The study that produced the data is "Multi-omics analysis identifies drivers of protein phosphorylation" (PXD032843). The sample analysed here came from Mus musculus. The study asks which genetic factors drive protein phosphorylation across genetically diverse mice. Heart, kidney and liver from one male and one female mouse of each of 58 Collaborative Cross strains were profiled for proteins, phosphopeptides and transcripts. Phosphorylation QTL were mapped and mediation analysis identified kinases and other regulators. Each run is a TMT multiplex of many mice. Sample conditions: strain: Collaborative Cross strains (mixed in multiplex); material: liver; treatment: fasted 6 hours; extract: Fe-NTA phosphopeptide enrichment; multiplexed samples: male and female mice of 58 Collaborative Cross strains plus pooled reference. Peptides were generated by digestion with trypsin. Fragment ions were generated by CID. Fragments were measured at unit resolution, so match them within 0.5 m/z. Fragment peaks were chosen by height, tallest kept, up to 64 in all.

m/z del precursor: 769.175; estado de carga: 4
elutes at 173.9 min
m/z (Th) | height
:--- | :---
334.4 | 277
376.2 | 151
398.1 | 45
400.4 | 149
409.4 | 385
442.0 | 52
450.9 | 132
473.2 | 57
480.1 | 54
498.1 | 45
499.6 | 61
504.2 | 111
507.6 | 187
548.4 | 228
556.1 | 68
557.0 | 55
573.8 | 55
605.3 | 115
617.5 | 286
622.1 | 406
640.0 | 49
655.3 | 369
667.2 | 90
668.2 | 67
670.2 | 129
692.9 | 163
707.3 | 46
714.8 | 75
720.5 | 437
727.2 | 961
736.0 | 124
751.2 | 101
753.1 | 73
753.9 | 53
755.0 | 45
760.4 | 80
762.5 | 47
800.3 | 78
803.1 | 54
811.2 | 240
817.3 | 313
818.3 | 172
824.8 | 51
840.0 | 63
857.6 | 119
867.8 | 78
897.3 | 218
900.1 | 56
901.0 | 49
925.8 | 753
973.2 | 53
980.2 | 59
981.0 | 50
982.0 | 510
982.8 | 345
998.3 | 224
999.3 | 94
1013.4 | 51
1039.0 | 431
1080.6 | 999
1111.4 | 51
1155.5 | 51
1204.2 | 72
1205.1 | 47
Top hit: [TMT6plex]-ERPISLGIFPLPAGDGLLT[Phospho]PDTQK[TMT6plex] (secure)
Monoisotopic mass: 3072.6666 Da
Bond coverage: 13 of 23
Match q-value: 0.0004
Order not fixed by the main ion series: E1-I8, P10-L11, P12-A13, G14-D15
Peaks accounted for: y1 at 376.2 | y5^2 at 409.4 | y6-98^2 at 450.9 | y2 at 504.2 | y7-98^2 at 507.6 | b8^2 at 548.4 | y3 at 605.3 | b9^2 at 622.1 | y4 at 720.5 | b11^2 at 727.2 | y13-98^2 at 762.5 | b13^2 at 811.2 | y5 at 817.3 | y5+i at 818.3 | b15^2 at 897.3 | b16^2 at 925.8 | b17^2 at 982.0 | b18^2 at 1039.0 | b19-98^2 at 1080.6